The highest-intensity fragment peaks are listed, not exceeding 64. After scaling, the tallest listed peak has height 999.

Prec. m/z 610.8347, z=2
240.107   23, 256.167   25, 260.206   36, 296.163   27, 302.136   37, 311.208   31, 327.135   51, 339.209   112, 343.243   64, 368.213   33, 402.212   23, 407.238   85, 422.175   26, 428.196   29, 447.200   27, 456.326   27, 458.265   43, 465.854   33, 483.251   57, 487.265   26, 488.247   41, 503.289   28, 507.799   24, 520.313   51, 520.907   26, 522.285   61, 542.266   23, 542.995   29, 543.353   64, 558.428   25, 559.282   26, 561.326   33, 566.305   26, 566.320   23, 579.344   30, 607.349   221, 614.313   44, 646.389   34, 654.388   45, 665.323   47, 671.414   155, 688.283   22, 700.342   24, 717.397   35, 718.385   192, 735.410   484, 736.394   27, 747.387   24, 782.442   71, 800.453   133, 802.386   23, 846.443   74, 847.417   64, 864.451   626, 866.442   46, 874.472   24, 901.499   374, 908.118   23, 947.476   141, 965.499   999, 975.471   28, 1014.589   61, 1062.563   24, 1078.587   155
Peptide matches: {"AAITEQSIM(+15.99)LK": 0.99}
Intensity explained: 76%
Cleavages seen: 7 of 10
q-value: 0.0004
Neutral mass: 1219.655 Da
Order not fixed by the main ion series: M9-K11
Assigned peaks:
- 256.167: b3
- 339.209: b4-H2O
- 368.213: y6(2+)
- 407.238: y3
- 483.251: y8(2+)
- 503.289: y4-NH3
- 520.313: y4
- 543.353: y5-CH4SO
- 566.305: y10-H2O(2+)
- 607.349: y5
- 614.313: b6
- 671.414: y6-CH4SO
- 717.397: y6-H2O
- 718.385: y6-NH3
- 735.410: y6
- 800.453: y7-CH4SO
- 846.443: y7-H2O
- 847.417: y7-NH3
- 864.451: y7
- 901.499: y8-CH4SO
- 947.476: y8-H2O
- 965.499: y8
- 1014.589: y9-CH4SO
- 1078.587: y9

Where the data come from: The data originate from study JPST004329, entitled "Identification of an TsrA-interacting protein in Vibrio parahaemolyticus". Sample conditions: organism: Vibrio parahaemolyticus; strain: RIMD2210633. Digestion protease: trypsin.